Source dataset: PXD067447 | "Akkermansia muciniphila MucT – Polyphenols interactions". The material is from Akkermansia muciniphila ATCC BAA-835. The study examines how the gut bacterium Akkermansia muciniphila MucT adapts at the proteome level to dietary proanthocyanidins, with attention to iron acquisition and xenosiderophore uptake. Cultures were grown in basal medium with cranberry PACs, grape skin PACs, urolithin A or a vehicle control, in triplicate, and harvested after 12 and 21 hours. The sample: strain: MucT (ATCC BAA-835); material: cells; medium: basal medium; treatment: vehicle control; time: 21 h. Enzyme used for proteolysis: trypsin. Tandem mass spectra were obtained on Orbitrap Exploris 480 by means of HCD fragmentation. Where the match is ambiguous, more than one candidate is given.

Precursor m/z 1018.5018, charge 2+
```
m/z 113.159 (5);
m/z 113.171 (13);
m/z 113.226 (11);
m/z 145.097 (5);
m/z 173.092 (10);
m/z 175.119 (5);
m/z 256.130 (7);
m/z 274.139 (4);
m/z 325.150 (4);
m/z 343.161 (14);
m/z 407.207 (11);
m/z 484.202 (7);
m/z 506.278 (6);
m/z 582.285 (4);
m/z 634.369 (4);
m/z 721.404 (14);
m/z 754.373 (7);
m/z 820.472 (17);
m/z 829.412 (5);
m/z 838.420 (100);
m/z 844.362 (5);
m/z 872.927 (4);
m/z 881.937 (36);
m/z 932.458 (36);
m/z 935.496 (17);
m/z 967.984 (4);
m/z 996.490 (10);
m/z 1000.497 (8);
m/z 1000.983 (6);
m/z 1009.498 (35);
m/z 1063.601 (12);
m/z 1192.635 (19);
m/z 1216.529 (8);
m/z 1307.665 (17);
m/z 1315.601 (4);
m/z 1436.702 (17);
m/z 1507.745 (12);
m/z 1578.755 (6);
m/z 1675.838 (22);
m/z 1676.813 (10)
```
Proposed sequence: TATSPAAEDEKDVSKVTMR (prob. 99%)
Modified residues: none | Calculated monoisotopic mass: 2034.9892 Da | Intensity explained: 87% | Bonds covered: 16 of 18 | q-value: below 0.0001 | From protein: Aminoglycoside phosphotransferase domain-containing protein (Amuc_0030, B2UL88) | Position in protein: 257-275 | Protein's organism: Akkermansia muciniphila | Neutral mass: 2034.989 Da
Fragment matches: 175.119 y1+; 407.207 y3+; 506.278 y4+; 634.369 y5+; 721.404 y6+; 820.472 y7+; 935.496 y8+; 1063.601 y9+; 1192.635 y10+; 1307.665 y11+; 1436.702 y12+; 1507.745 y13+; 754.373 y13++; 1675.838 y15+; 838.420 y15++; 881.937 y16++; 932.458 y17++; 967.984 y18++; 173.092 b2+; 274.139 b3+; 844.362 b9+; 1216.529 b12+; 1315.601 b13+; 829.412 y15-H2O++; 872.927 y16-H2O++; 256.130 b3-H2O+; 343.161 b4-H2O+; 582.285 b7-H2O+; 145.097 a2+; 1009.498 precursor-H2O++; 484.202 PAAED internal